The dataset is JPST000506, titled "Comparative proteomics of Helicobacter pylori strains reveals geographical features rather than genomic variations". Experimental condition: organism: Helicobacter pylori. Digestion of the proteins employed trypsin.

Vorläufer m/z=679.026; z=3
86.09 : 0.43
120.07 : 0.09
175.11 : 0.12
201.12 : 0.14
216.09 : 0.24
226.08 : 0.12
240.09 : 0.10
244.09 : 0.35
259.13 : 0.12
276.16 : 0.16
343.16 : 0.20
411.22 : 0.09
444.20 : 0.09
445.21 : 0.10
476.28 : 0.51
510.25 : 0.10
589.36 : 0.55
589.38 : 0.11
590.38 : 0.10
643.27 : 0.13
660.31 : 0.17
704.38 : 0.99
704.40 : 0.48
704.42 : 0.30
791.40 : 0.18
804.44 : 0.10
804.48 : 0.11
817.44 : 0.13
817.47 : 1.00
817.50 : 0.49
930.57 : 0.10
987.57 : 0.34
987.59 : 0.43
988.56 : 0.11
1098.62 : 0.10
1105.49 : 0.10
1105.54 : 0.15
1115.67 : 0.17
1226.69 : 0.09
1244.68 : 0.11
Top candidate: NEVTSFIEQGLLDLSITR
Certainty: almost certain, 99%
Modifications: none; Matched intensity: 63%; Bond coverage: 13 of 17; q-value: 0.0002; Residues whose order the peaks leave open: N1-E2, S5-I7, S15-I16
Annotated peaks: Imm-L/I (86.09), y1 (175.11), int(VT) (201.12), a2 (216.09), b2-H2O (226.08), b2 (244.09), y2-NH3 (259.13), y2 (276.16), b3 (343.16), b4 (444.20), y4 (476.28), y5 (589.36), b6-H2O (660.31), y6 (704.40), b7 (791.40), y7 (817.47), y8 (930.57), y9 (987.59), y10-NH3 (1098.62), b10 (1105.49), y10 (1115.67), y11-H2O (1226.69), y11 (1244.68)